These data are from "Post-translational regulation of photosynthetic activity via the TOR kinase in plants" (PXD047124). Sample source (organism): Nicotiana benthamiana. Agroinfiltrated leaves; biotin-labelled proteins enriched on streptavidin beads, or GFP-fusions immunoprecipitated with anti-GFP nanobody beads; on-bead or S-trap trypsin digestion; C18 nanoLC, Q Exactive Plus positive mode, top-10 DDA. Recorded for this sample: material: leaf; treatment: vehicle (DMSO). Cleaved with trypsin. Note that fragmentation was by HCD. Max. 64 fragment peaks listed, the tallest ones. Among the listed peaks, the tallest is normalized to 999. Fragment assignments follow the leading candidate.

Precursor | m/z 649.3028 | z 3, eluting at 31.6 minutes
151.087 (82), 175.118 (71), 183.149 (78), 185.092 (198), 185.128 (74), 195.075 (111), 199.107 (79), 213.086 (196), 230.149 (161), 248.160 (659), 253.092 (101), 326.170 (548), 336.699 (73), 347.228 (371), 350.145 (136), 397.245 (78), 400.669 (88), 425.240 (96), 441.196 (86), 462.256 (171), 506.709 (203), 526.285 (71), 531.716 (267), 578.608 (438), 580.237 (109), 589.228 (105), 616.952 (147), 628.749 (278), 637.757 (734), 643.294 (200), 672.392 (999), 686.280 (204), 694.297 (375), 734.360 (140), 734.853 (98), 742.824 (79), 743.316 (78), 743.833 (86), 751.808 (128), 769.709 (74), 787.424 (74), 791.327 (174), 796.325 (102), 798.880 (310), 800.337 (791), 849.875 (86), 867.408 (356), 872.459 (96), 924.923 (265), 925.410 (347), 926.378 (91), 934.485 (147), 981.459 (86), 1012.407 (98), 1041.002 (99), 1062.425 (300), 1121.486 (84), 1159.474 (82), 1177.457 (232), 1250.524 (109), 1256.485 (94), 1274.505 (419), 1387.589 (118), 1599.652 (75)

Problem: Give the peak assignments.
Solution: y6 at 672.39, b13++ at 800.34, b10++ at 637.76, y2 at 248.16, internal DPL at 326.17, y14+++ at 578.61, b10 at 1274.51, y3 at 347.23, y14++ at 867.41, y13++ at 798.88, b10-H2O++ at 628.75, y15++ at 924.92, b11++ at 686.28, b8++ at 506.71, prec-H2O+++ at 643.29, a2 at 185.09, b2 at 213.09, b13-H2O++ at 791.33, y4 at 462.26, y2-H2O at 230.15, y15+++ at 616.95, y8 at 934.49, y12++ at 734.36, b3 at 350.15, b2-H2O at 195.08, b9++ at 580.24, internal DH at 253.09, b8 at 1012.41, internal PLDV at 425.24, b10-H2O at 1256.49, b14++ at 849.88, internal DPLD at 441.20, b9 at 1159.47, b12++ at 742.82, y7 at 787.42, y6++ at 336.70, internal PLDVT at 526.29

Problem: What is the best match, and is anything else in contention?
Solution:
* PDHEDRFDFDPLDVTK 99%